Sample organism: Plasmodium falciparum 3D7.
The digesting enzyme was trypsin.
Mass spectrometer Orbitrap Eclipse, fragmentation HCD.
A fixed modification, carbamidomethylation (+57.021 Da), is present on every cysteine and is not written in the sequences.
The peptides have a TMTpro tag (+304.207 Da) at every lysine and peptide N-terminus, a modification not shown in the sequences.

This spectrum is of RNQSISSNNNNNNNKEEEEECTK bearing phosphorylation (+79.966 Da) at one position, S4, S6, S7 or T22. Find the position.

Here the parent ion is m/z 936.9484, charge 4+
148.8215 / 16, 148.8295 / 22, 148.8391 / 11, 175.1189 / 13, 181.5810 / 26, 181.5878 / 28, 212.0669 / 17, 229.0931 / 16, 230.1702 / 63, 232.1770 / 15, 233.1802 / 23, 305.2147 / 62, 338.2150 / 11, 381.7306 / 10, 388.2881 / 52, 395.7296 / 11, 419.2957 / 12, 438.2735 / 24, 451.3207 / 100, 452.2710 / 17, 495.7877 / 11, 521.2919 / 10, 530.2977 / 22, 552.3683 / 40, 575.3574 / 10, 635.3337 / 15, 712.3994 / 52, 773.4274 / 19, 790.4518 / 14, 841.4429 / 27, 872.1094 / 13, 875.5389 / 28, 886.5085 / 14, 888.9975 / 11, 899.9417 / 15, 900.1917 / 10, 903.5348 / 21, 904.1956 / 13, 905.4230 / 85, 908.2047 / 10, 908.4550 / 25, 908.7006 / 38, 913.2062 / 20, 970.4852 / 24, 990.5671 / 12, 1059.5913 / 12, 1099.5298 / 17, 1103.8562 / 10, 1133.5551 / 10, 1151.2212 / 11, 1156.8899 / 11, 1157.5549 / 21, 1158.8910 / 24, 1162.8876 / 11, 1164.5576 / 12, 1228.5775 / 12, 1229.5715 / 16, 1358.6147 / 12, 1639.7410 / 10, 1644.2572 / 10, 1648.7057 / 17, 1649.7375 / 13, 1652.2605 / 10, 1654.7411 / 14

The modification is placed on S7, which gives RNQSISS[Phospho]NNNNNNNKEEEEECTK. A modification at S7 accounts for b6 2+ at 495.7877 and b6 at 990.5671, whereas one at S6 does not. With the modification on S7 there is a fit to b5 2+ at 452.2710, b4 at 790.4518 and b5 at 903.5348; with it on S4 there is not. When tested against y2 at 552.3683, y3 at 712.3994 and y4 at 841.4429, the placement at S7 holds and the placement at T22 does not.

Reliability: almost certain
Explained peaks: intact tag = 305.2147 | b4 2+ = 395.7296 | y1 = 451.3207 | b5 2+ = 452.2710 | b6 2+ = 495.7877 | b7-H3PO4 2+ = 530.2977 | y2 = 552.3683 | b2 = 575.3574 | y3 = 712.3994 | b4-NH3 = 773.4274 | b4 = 790.4518 | y4 = 841.4429 | a5 = 875.5389 | b5-NH3 = 886.5085 | b5 = 903.5348 | y5 = 970.4852 | b6 = 990.5671 | b7-H3PO4 = 1059.5913 | y6 = 1099.5298 | y7 = 1228.5775 | y7 13C = 1229.5715